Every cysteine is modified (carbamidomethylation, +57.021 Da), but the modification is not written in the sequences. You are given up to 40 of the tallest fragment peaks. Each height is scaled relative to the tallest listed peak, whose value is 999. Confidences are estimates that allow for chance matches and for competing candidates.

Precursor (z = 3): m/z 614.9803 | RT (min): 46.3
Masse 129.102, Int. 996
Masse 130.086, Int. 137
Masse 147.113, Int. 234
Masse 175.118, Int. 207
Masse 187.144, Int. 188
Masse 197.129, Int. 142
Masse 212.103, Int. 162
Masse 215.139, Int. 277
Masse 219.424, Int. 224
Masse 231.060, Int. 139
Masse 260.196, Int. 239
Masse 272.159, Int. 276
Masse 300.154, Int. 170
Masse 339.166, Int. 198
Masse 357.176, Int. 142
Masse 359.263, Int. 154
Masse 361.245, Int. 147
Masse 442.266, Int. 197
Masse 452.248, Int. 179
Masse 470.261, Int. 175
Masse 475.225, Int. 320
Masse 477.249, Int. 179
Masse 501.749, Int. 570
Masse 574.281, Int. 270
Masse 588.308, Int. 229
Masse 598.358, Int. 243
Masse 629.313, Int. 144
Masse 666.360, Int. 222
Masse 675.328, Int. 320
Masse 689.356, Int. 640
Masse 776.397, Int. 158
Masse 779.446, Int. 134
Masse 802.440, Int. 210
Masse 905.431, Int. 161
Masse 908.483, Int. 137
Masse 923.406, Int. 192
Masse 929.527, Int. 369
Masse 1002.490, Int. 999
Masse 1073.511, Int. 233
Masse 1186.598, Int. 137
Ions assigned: 147.113 = y(1), 574.281 = y(6), 675.328 = y(7), 666.360 = b(7), 779.446 = b(8), 908.483 = b(9), 129.102 = y(1)-H2O, 130.086 = y(1)-NH3
Possible sequences:
1. TAIHTAAIEM(+15.99)LTGPDSAK - highly likely, 90%
Modified residues: oxidation on M10 | Elemental formula: C78H131N21O28S | Theoretical neutral mass: 1841.9193 Da | Share of listed intensity explained: 23% | Backbone bonds with an ion: 6 of 17 | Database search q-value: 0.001 | Protein match: Hydroxysteroid dehydrogenase-like protein 2 (Hsdl2, Q9VB10) | Residues: 199-216 | Taxon: Drosophila melanogaster | Neutral mass: 1841.919 Da

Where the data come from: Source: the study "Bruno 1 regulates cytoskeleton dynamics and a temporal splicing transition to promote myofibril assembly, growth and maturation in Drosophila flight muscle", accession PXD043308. Organism(s): Drosophila melanogaster. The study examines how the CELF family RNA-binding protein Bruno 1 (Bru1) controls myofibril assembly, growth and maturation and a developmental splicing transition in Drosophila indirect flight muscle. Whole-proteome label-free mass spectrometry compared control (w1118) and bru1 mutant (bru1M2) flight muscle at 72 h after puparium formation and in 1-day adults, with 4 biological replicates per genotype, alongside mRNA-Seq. Sample conditions: material: flight muscle. Protease: trypsin. The instrument in this experiment was Q Exactive HF; ions were fragmented by HCD.